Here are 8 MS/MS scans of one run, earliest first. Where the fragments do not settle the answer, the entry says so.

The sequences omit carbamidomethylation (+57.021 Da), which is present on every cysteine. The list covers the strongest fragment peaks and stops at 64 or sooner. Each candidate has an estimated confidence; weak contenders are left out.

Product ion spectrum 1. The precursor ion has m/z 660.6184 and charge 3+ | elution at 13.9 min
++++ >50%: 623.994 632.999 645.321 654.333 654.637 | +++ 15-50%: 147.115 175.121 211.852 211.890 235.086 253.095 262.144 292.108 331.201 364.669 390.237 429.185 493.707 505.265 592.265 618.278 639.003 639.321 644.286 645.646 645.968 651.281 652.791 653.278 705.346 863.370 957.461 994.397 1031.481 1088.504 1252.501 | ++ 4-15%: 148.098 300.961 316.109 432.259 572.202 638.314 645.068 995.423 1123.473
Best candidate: M(ox)AD(-h2o)FHKEEMDDQDKDK [0.80]; else none of these [0.20]
Fragment assignments:
ion	m/z
y1	147.115
y2	262.144
y3	390.237
y4	505.265
y7	863.370
y8	994.397
y9	1123.473
y10	1252.501
b6^2+	364.669
b7^2+	429.185
b8^2+	493.707

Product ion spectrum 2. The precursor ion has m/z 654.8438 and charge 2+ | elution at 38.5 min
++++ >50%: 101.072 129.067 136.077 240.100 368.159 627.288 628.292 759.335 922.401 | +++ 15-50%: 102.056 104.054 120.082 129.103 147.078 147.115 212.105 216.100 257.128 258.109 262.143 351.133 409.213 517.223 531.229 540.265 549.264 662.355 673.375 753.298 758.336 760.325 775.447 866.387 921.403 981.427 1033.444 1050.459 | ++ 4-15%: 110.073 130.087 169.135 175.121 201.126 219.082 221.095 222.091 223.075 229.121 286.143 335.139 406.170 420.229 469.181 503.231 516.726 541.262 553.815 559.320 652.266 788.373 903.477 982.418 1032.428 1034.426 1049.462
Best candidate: YGNAQIIECLK [0.98]
Mass error: +14.3 ppm | Backbone bonds with an ion: 9 of 10 | Stretches of unproven order: Y1-G2
Fragment assignments:
ion	m/z
y1	147.115
y3	420.229
y4	549.264
y5	662.355
y6	775.447
b2	221.095
b3	335.139
b4	406.170
b9	1049.462
y1-H2O	129.103
y1-NH3	130.087
b9-NH3	1032.428
imm Q	101.072
imm E	102.056
imm Y	136.077

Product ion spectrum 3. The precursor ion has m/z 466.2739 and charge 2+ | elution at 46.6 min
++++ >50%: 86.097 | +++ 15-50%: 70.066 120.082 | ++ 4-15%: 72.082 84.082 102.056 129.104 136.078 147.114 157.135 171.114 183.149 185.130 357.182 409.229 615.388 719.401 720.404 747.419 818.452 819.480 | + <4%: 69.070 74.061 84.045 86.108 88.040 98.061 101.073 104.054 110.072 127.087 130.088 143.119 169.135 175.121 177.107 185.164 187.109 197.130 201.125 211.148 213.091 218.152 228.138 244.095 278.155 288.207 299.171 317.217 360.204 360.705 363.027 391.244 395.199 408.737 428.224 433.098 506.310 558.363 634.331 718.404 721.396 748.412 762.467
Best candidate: IAINELMK [0.85]; else none of these [0.15]
Mass error: +13.3 ppm | Backbone bonds with an ion: 6 of 7 | Stretches of unproven order: N4-E5
Fragment assignments:
ion	m/z
y1	147.114
y2	278.155
y3	391.244
y5	634.331
y6	747.419
y7	818.452
b2	185.130
y1-H2O	129.104
y1-NH3	130.088
a2	157.135
int(IN)	228.138
int(NE)	244.095
int(INE)	357.182
imm E-H2O	84.045
imm K-NH3	84.082
imm L/I	86.097
imm E	102.056
imm M	104.054

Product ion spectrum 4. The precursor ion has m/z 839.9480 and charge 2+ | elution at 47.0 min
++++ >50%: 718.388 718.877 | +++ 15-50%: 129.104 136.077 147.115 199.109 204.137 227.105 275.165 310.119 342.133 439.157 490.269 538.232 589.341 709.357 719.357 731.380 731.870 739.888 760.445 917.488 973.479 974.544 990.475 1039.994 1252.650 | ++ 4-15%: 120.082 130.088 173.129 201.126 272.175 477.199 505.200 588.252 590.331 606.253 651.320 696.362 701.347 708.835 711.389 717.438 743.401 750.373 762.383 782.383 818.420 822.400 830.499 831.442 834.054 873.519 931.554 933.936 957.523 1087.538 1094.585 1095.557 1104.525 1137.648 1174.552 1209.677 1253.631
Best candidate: LSPEDYTLK(carb)VSQAGK [0.90]
Mass error: +14.3 ppm | Backbone bonds with an ion: 9 of 14 | Stretches of unproven order: L1-S2, P3-E4, Y6-T7, S11-A13
Fragment assignments:
ion	m/z
y1	147.115
y2	204.137
y5	490.269
y6	589.341
y7	760.445
y8	873.519
y10	1137.648
y11	1252.650
y13^2+	739.888
b2	201.126
y1-H2O	129.104
y1-NH3	130.088
y7-NH3	743.401
y13-NH3^2+	731.380
a2	173.129
precursor-NH3^2+	831.442
int(PED)	342.133
int(PEDY)	505.200
int(PEDYT)	606.253
imm Y	136.077

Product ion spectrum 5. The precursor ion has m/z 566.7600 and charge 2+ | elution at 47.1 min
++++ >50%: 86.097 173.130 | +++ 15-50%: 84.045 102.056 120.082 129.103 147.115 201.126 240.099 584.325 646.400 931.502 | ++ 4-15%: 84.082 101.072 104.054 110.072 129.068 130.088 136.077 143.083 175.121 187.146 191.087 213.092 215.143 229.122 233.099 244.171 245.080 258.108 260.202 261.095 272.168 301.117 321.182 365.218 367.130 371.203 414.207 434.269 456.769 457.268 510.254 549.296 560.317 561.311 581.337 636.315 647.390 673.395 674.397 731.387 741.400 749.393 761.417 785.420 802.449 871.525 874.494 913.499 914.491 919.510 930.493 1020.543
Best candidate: EDFCFLSSK [0.85]; else none of these [0.15]
Mass error: +13.0 ppm | Backbone bonds with an ion: 5 of 8 | Stretches of unproven order: E1-D2, F3-C4
Fragment assignments:
ion	m/z
y1	147.115
y3	321.182
y4	434.269
y5	581.337
b2	245.080
y1-H2O	129.103
y1-NH3	130.088
a1	102.056
imm E-H2O	84.045
imm K-NH3	84.082
imm L/I	86.097
imm F	120.082

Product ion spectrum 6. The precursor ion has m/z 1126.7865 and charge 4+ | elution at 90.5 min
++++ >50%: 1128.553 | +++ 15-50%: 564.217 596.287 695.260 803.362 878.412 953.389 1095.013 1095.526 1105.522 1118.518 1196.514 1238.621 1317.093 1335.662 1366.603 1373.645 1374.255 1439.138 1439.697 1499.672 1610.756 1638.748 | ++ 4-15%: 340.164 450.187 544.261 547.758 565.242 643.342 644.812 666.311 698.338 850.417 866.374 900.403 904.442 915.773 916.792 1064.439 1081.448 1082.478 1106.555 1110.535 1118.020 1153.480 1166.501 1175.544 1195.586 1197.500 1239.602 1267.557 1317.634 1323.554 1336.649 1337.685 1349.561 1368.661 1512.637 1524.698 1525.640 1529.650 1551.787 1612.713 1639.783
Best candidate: YGPQYGHPPPPPPPPEYGPHADSPVLMVYGLDQSK(carb)MNCDR [0.40]; else none of these [0.60]
Fragment assignments:
ion	m/z
y4	564.217
y5	695.260
y6	866.374
y7	953.389
y8	1081.448
y11	1366.603
y12	1529.650
y23^2+	1317.093
y23^3+	878.412
b7	803.362
b8	900.403
b10^2+	547.758
b11^2+	596.287
b12^2+	644.812
b26^3+	915.773
y8-NH3	1064.439
y11-NH3	1349.561
y12-NH3	1512.637
b13-NH3	1368.661

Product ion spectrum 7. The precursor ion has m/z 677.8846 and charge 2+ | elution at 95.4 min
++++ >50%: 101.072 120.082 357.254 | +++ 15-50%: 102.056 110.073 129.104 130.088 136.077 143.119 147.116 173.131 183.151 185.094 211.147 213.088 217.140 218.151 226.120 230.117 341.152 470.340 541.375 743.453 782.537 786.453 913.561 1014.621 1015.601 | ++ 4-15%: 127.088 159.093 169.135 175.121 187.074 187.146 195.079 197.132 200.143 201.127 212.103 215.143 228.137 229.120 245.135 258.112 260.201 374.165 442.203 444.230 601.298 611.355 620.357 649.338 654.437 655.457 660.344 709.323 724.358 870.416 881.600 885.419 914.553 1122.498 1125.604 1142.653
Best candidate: DPQTGLCLLPLK [0.99]
Mass error: +16.2 ppm | Backbone bonds with an ion: 9 of 11 | Stretches of unproven order: G5-L6, C7-L8
Fragment assignments:
ion	m/z
y1	147.116
y2	260.201
y3	357.254
y4	470.340
y6	743.453
y8	913.561
y9	1014.621
y10	1142.653
y11^2+	620.357
b2	213.088
b3	341.152
b4	442.203
b8	885.419
y1-H2O	129.104
y1-NH3	130.088
y11-H2O^2+	611.355
b2-H2O	195.079
a2	185.094
int(GLCL)	444.230
imm Q	101.072

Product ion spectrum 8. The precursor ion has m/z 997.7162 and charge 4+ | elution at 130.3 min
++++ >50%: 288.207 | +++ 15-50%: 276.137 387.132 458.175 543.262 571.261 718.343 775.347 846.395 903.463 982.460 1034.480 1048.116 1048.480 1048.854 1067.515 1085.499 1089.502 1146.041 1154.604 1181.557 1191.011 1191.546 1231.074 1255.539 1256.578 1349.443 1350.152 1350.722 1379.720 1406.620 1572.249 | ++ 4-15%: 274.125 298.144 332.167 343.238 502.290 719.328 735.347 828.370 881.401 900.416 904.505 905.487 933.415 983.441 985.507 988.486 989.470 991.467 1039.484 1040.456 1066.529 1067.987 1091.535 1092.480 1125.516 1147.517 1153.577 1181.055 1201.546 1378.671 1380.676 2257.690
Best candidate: CPEALFQPSFLGMESCGIHETTFNSIM(ox)KCD(-h2o)VDIR [0.15]; else CPEALFQPSFLGMESCGIHETTFNSIM(ox)KCDVD(-h2o)IR [0.15]; else none of these [0.70]
Localization is not certain.
Fragment assignments for the first candidate:
ion	m/z
y2	288.207
y4	502.290
y8	1034.480
y16^2+	982.460
y18^2+	1067.515
y19^2+	1147.517
y21^2+	1255.539
b3	387.132
b4	458.175
b5	571.261
b7	846.395
b7-H2O	828.370
a5	543.262
int(PEA)	298.144

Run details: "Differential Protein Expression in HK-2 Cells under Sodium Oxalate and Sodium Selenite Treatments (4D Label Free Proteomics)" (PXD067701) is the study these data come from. The biological source of the sample is Homo sapiens. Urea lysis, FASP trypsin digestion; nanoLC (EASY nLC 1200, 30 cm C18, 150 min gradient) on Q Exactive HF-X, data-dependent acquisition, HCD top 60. Experimental condition: strain: HK-2; material: cells. The sample was digested using trypsin. Method used for fragmentation: HCD.